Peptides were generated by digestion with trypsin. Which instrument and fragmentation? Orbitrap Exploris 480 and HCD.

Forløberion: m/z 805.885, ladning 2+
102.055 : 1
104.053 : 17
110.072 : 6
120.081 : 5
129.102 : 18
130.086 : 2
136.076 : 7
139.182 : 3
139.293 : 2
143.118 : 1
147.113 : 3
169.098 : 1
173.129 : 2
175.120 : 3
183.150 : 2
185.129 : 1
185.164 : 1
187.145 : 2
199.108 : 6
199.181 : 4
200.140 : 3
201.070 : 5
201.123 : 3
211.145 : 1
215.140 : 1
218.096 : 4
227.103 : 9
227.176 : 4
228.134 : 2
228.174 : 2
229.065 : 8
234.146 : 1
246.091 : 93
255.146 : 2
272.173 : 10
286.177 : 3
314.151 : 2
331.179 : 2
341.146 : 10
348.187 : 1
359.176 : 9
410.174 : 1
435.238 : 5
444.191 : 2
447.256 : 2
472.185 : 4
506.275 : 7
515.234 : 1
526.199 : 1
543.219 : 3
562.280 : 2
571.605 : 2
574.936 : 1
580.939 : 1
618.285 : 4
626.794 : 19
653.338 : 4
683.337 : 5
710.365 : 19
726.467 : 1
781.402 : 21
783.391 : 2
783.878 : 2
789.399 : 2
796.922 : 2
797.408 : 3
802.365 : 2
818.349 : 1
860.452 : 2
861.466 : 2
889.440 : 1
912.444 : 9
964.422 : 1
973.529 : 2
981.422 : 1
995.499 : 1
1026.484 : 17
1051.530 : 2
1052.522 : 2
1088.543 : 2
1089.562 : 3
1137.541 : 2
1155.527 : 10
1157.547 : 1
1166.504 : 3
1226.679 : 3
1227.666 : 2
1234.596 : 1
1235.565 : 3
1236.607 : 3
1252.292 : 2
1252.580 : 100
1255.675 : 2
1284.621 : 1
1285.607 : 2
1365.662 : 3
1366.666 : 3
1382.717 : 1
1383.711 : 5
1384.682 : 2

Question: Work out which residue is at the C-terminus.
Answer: Arginine [R].

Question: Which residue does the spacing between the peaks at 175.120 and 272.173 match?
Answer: Between the peaks lies a gap of 97.053, matching proline (P), for which the residue mass is 97.053.

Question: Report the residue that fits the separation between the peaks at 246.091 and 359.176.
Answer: The step is 113.085; leucine or isoleucine (L/I) has residue mass 113.084 and matches it.

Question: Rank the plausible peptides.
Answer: MNIPENMAGFAYPR (fairly confident)

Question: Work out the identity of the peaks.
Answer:
* 102.055 = imm. E
* 104.053 = imm. M
* 120.081 = imm. F
* 136.076 = imm. Y
* 175.120 = y1
* 183.150 = internal IP-CO
* 199.108 = internal PE-CO
* 200.140 = internal NI-CO
* 211.145 = internal IP
* 218.096 = a2
* 227.103 = internal PE
* 228.134 = internal NI
* 229.065 = b2-NH3
* 246.091 = b2
* 255.146 = y2-NH3
* 272.173 = y2
* 331.179 = a3
* 341.146 = internal PEN
* 359.176 = b3
* 435.238 = y3
* 472.185 = internal PENM
* 506.275 = y4
* 618.285 = y11-NH3^2
* 626.794 = y11^2
* 653.338 = y5
* 683.337 = y12^2
* 710.365 = y6
* 781.402 = y7
* 912.444 = y8
* 1026.484 = y9
* 1155.527 = y10
* 1235.565 = y11-NH3
* 1252.580 = y11
* 1365.662 = y12
* 1366.666 = y12 iso1
Another precursor seems to contribute: KVFFDIANLDVNSK, charge 2, m/z 805.44; its peaks: y1 147.113, y2 234.146, y3 348.187, y4 447.256, y8 860.452, y9 973.529